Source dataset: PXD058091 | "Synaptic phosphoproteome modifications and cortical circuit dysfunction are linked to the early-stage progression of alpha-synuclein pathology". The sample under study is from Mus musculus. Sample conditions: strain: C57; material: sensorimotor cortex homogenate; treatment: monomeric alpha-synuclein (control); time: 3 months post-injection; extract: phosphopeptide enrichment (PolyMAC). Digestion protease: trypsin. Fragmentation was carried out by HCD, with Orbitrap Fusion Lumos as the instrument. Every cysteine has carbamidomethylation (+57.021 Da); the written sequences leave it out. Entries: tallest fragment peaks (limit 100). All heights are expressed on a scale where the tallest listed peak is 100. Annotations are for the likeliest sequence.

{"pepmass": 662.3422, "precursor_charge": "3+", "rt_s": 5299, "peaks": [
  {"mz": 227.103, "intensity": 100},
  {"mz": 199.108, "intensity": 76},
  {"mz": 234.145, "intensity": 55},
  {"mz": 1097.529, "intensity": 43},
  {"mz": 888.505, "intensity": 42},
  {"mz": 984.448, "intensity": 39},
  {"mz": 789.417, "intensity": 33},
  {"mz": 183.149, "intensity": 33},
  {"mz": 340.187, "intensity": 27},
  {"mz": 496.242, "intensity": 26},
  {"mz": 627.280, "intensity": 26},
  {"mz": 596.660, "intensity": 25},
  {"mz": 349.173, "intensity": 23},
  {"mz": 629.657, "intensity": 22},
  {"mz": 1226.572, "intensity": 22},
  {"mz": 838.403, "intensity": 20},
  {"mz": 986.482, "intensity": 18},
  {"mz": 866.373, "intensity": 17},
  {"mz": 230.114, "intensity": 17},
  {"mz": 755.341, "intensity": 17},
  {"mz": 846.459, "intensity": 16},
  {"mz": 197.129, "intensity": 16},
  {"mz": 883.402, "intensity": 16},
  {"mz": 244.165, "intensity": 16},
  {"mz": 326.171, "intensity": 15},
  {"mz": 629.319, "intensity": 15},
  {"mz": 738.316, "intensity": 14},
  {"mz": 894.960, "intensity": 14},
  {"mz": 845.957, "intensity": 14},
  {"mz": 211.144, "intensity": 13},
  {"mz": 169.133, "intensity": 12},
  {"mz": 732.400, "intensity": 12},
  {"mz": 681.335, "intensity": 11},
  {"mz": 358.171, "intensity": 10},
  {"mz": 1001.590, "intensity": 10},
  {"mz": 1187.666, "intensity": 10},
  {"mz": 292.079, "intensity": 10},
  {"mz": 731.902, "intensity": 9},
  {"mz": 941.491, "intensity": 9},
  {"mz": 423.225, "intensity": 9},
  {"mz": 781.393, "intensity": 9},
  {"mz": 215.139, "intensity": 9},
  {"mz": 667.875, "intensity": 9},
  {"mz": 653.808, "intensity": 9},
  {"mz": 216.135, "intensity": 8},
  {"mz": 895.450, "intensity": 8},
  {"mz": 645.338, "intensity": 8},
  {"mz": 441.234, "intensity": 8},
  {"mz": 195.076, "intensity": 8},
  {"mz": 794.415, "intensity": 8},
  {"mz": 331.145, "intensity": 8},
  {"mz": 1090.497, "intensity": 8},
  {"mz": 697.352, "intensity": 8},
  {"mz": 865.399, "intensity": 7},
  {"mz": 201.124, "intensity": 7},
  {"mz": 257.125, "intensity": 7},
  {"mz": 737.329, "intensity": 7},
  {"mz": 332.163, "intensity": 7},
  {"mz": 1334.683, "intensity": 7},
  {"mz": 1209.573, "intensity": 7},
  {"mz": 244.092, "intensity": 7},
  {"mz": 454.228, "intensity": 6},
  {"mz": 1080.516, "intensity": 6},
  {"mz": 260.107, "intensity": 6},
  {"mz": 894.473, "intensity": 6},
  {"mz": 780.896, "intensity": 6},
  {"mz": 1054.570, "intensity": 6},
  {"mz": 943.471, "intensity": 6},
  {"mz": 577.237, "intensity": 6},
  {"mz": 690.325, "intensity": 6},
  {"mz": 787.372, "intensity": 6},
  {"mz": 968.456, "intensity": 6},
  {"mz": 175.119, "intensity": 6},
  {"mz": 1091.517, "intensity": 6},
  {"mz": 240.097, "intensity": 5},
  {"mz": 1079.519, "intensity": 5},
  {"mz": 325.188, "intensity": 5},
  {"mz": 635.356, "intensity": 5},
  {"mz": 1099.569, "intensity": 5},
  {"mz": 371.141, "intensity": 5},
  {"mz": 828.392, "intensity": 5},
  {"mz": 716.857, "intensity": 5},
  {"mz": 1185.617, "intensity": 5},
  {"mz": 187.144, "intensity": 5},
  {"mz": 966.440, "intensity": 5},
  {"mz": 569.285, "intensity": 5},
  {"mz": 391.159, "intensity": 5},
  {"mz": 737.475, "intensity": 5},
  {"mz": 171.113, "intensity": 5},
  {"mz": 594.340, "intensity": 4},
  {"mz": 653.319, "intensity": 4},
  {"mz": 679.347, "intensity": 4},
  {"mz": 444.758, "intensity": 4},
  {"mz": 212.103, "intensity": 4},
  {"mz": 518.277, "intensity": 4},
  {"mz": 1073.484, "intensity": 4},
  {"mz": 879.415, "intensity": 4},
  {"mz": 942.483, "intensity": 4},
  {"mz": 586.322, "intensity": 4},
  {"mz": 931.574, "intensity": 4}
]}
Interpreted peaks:
m/z 244.165: y2
m/z 986.482: y9
m/z 1099.569: y10
m/z 716.857: y12^2
m/z 780.896: y14^2
m/z 838.403: y15^2
m/z 943.471: y17^2
m/z 629.319: y17^3
m/z 197.129: b2
m/z 635.356: y7-H3PO4
m/z 888.505: y9-H3PO4
m/z 444.758: y9-H3PO4^2
m/z 1001.590: y10-H3PO4
m/z 1187.666: y11-H3PO4
m/z 594.340: y11-H3PO4^2
m/z 667.875: y12-H3PO4^2
m/z 731.902: y14-H3PO4^2
m/z 789.417: y15-H3PO4^2
m/z 845.957: y16-H3PO4^2
m/z 169.133: a2
m/z 244.092: int DGA
m/z 326.171: int PLD
m/z 391.159: int DGAF
m/z 454.228: int PLDGA
m/z 518.277: int AFWI
m/z 629.657: y17^3 isotope
m/z 732.400: y14-H3PO4^2 isotope
m/z 781.393: y14^2 isotope
m/z 846.459: y16-H3PO4^2 isotope
Top hit: VPLDGAFWIPRPPAGS(ph)PK
Estimated probability: 0.99
Modifications: phosphorylation on S16
Elemental formula: C91H138N23O25P
Explained intensity: 27%
Bonds covered: 8 of 17
Observed mass: 1984.005 Da
Looks chimeric with: TQPTDEEMLFIYSHFK, 3+, precursor 662.65. Ions: b2 230.114, y5 681.335, y6 794.415, y7 941.491, y8 1054.570, y9 1185.617